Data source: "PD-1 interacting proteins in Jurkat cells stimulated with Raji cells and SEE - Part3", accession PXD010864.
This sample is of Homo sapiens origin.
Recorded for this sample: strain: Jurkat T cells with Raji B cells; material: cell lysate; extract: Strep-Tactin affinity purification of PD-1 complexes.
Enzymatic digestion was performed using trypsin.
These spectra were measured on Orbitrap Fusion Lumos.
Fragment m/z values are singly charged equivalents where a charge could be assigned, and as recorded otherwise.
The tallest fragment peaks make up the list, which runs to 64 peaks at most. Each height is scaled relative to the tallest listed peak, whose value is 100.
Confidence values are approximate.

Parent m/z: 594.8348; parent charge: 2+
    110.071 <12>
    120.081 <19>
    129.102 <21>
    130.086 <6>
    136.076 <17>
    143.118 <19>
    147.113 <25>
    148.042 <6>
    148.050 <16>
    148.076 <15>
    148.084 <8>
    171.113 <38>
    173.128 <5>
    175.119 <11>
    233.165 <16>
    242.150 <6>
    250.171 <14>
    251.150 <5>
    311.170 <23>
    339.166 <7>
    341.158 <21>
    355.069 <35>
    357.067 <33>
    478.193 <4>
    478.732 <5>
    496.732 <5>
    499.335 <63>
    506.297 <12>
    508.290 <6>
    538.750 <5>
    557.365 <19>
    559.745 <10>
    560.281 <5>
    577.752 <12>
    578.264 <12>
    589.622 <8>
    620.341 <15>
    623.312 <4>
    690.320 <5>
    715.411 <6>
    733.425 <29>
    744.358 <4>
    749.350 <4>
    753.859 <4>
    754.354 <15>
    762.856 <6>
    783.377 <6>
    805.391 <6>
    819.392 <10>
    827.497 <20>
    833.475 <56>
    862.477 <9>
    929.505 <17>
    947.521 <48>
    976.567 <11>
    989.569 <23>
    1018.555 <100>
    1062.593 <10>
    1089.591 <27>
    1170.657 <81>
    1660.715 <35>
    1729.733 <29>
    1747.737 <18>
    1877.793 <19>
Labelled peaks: 147.113 -> y1 +K, 506.297 -> y4 +PYV, 620.341 -> y5 +N, 733.425 -> y6 +L, 947.521 -> y8 +S(fo)V, 1018.555 -> y9 +A, 1089.591 -> y10 +A, 171.113 -> b2 +VA, 242.150 -> b3 +A, 129.102 -> y1-18, 130.086 -> y1-17, 929.505 -> y8-18, 339.166 -> b4-18, 143.118 -> a2, 136.076 -> immonium Y
Call: VAAS(fo)VLNPYVK - highly likely, 90%
Modifications: formylation on S4
Molecular formula: C55H89N13O16
Calculated mass: 1187.6550 Da
Error: +0.0 ppm
Explained intensity: 33%
Source protein: ATP synthase peripheral stalk subunit OSCP, mitochondrial (ATP5PO, P48047)
Protein positions: 74-84
Organism: Homo sapiens
Stretches of unproven order: S4-V5, P8-V10